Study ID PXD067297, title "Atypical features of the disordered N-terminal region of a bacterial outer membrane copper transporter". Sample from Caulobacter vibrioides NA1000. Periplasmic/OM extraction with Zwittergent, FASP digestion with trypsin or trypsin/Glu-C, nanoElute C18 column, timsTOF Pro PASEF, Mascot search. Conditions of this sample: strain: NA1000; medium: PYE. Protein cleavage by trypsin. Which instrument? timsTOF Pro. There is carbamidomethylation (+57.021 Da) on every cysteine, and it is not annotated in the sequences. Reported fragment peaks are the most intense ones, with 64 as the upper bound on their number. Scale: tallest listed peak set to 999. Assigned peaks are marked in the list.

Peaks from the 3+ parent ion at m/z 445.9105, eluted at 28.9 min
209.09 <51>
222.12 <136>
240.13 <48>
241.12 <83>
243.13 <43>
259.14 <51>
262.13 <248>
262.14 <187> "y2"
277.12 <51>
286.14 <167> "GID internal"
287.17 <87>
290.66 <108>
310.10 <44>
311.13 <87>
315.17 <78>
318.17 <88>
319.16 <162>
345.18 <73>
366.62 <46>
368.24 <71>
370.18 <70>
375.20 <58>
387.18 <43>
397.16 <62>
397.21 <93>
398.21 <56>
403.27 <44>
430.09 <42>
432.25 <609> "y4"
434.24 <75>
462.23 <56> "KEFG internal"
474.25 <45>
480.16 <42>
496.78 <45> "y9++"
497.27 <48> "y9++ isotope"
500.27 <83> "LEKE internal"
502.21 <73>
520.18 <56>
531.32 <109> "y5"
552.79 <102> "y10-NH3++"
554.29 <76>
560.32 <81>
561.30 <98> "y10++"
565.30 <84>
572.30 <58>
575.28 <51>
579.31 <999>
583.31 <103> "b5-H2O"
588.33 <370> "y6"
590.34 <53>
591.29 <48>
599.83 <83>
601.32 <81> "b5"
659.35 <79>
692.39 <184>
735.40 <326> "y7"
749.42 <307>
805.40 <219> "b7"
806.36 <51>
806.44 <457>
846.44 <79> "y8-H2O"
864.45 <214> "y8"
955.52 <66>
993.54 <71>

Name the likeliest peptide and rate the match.
TLEKEFGVGIDK
Confidence in the match: 99%